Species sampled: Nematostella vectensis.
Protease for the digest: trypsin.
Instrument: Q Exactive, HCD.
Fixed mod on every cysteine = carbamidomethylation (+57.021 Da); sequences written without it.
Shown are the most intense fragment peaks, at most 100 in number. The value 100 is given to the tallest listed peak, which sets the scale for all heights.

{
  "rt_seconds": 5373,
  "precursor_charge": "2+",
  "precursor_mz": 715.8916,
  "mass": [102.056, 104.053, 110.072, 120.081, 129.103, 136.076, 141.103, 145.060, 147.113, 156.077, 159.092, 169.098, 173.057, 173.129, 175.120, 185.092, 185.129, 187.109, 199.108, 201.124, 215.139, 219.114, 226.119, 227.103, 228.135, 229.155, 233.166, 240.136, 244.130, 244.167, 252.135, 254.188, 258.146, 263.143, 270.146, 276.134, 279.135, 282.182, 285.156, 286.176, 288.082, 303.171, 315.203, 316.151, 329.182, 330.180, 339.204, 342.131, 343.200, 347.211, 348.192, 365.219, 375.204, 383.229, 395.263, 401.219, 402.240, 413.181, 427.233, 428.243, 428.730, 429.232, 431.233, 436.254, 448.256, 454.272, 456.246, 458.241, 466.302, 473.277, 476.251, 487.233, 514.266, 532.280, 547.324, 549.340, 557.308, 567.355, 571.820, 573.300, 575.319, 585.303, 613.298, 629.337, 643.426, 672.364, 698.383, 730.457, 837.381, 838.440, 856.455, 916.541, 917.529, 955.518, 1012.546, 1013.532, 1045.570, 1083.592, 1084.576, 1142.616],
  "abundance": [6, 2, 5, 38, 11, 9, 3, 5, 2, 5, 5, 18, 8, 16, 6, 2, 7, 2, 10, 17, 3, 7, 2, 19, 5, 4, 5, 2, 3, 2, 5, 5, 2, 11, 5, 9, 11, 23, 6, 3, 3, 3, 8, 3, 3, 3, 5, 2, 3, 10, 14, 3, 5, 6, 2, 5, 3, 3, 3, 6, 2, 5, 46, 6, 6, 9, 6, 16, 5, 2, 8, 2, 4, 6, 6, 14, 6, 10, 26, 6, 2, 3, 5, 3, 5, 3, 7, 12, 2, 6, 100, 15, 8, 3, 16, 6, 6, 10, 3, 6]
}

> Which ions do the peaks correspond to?
- 147.11: y_1 +K
- 244.17: y_2 +P
- 573.30: y_6
- 856.46: y_9 +PSV
- 428.73: y_9++
- 955.52: y_10 +V
- 1012.55: y_11 +G
- 201.12: b_2 +SL
- 348.19: b_3 +F
- 476.25: b_5 +AG
- 575.32: b_6 +V
- 129.10: y_1-H2O
- 838.44: y_9-H2O
- 330.18: b_3-H2O
- 401.22: b_4-H2O
- 458.24: b_5-H2O
- 557.31: b_6-H2O
- 173.13: a_2
- 448.26: a_5
- 547.32: a_6
- 226.12: internal-SVG-H2O
- 228.14: internal-AGV
- 244.13: internal-SVG
- 276.13: internal-FAG
- 375.20: internal-FAGV
- 383.23: internal-VPSV
- 120.08: imm F

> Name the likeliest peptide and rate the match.
SLFAGVPSVGGNTPK - near certain, 99%

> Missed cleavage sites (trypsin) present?
Zero missed sites.

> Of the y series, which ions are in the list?
y1, y2, y6, y9, y10 and y11.